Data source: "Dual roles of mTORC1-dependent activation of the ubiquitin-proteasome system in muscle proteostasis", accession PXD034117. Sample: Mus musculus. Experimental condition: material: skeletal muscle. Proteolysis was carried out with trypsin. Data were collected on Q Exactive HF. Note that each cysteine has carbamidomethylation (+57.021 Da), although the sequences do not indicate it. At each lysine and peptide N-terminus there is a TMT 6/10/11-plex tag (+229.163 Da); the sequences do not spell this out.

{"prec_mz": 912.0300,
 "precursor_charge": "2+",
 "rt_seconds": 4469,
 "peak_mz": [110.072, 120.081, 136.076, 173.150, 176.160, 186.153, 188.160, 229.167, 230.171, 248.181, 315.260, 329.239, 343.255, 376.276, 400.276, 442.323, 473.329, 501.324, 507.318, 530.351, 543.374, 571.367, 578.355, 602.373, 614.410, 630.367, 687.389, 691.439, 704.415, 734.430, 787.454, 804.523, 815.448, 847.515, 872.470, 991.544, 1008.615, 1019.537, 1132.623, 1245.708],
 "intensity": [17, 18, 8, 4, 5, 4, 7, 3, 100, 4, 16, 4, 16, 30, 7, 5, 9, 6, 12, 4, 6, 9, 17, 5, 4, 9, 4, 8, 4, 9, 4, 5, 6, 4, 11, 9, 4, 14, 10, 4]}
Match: IGTEGQGFLIAMK
Posterior probability: 0.99
Also possible: -
Molecular formula: C77[13C]8H141N17[15N]2O22S | Calculated monoisotopic mass: 1822.0428 Da | Error: +1.4 ppm | Matched intensity: 76% | Bonds covered: 12 of 12 | Organism: Mus musculus | Order not shown by the fragments: none
Fragment assignments: cleaved tag = 230.171 | y(1) = 376.276 | immonium F = 120.081 | y(3) = 578.355 | a(1) = 315.260 | b(1) = 343.255 | b(8) = 1019.537 | y(2) = 507.318 | b(7) = 872.470 | b(9) = 1132.623 | b(4) = 630.367 | a(8) = 991.544 | a(3) = 473.329 | y(4) = 691.439 | b(2) = 400.276 | b(6) = 815.448 | b(3) = 501.324 | a(4) = 602.373 | y(5) = 804.523 | b(10) = 1245.708 | b(5) = 687.389 | a(6) = 787.454 | y(7) = 1008.615